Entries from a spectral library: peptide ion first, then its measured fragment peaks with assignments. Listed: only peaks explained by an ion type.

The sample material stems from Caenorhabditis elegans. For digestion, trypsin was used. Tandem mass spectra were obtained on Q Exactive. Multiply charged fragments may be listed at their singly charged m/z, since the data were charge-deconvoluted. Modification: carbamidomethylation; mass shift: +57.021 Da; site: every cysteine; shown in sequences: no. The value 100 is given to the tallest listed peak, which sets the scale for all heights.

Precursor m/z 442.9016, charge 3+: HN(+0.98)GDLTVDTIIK
147.113	35 y1
260.196	69 y2
311.131	13 b6-H2O++
316.150	22 TVD internal
425.140	87 b4
474.330	21 y4
538.227	100 b5
589.355	94 y5
621.264	36 b6-H2O
639.268	24 b6
688.432	16 y6
Probability: 0.95

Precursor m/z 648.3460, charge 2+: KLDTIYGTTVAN
186.087	7 y2-H2O
187.071	47 y2-NH3
201.124	13 TV internal
204.098	80 y2
229.119	5 LD internal
553.333	5 b5-H2O
571.345	23 b5
734.397	19 b6
791.422	9 b7
874.470	9 b8-H2O
975.516	100 b9-H2O
993.523	38 b9
1074.586	13 b10-H2O
1092.589	16 b10
1163.625	7 b11
Probability: 0.99

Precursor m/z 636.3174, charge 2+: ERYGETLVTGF
159.076	43 TG internal
166.086	98 y1
173.128	20 VT-CO internal
197.128	8 TL-H2O internal
201.123	23 VT internal
215.139	8 TL internal
223.107	66 y2
258.145	20 VTG internal
324.154	51 y3
736.325	22 b6
849.407	95 b7
920.480	70 a8
948.478	100 b8
1031.511	6 b9-H2O
1049.525	29 b9
1106.546	16 b10
Probability: 0.99

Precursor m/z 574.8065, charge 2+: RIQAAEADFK
147.113	29 y1
276.169	5 y2-H2O
294.181	52 y2
409.207	2 y3
469.282	1 b4
540.319	2 b5
669.365	10 b6
740.404	3 b7
838.404	7 b8-NH3
855.430	100 b8
1002.505	8 b9
1148.606	87 precursor
Probability: 0.99